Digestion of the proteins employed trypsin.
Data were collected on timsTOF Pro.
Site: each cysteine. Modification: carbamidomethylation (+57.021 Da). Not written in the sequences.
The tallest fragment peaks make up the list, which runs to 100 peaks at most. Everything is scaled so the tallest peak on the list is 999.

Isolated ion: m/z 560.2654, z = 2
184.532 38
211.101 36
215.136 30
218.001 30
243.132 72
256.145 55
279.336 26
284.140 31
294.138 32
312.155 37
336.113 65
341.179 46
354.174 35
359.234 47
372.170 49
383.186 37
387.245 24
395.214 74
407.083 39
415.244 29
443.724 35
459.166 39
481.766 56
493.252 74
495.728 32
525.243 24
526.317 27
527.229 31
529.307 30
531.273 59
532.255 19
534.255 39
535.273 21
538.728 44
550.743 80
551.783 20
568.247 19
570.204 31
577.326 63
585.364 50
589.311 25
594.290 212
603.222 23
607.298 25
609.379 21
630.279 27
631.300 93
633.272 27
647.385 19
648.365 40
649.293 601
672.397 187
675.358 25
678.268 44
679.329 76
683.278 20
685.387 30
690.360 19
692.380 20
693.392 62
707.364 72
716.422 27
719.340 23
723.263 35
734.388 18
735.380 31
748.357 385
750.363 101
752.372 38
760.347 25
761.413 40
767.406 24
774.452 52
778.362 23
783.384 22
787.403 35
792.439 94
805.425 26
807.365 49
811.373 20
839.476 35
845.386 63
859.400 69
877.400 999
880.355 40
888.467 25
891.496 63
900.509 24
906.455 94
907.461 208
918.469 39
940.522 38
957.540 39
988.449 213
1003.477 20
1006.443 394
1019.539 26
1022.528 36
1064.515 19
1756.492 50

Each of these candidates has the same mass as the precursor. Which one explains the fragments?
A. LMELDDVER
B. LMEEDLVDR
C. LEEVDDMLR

C; LEEVDDMLR.

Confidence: 99%
Fragment assignments:
ion	m/z
y7	877.400
y5	649.293
y8	1006.443
y6	748.357
b2	243.132
b3	372.170
internal EVDD	459.166
a2	215.136
b6-18	683.278